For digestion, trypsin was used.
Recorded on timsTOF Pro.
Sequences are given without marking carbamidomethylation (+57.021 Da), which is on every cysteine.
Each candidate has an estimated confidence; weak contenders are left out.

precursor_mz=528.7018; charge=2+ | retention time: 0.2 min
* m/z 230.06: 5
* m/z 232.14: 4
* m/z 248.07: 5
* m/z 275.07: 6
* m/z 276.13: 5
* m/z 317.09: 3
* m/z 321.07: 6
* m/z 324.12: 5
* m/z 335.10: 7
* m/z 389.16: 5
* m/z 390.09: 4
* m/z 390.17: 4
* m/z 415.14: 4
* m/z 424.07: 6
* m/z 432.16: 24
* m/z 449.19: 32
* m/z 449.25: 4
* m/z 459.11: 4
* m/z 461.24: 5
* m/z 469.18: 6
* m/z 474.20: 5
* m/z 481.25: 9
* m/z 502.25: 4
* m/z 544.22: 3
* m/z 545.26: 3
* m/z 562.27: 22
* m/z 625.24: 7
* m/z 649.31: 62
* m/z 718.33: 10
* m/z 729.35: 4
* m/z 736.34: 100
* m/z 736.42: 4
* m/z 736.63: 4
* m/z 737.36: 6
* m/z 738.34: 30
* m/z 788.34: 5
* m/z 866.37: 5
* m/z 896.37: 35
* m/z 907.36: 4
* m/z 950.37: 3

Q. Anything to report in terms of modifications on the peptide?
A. No modifications to list.

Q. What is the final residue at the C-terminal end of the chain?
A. Arginine (R)

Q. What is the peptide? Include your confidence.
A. CCSSICGGR - 99%

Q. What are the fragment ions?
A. [(232.14, "y2"), (449.19, "y4"), (562.27, "y5"), (649.31, "y6"), (736.34, "y7"), (896.37, "y8"), (321.07, "b2"), (432.16, "y4-NH3"), (718.33, "y7-H2O"), (390.09, "b3-H2O"), (230.06, "internal CS-H2O"), (248.07, "internal CS"), (317.09, "internal CSS-H2O"), (335.10, "internal CSS")]

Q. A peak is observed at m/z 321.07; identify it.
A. Identity of m/z 321.07: b2 - the first 2 residues (CC), charge 1+.

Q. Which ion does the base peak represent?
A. mz=736.34; ion=y7; description=the last 7 residues (SSICGGR), charge 1+

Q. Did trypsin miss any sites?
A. Count: 0.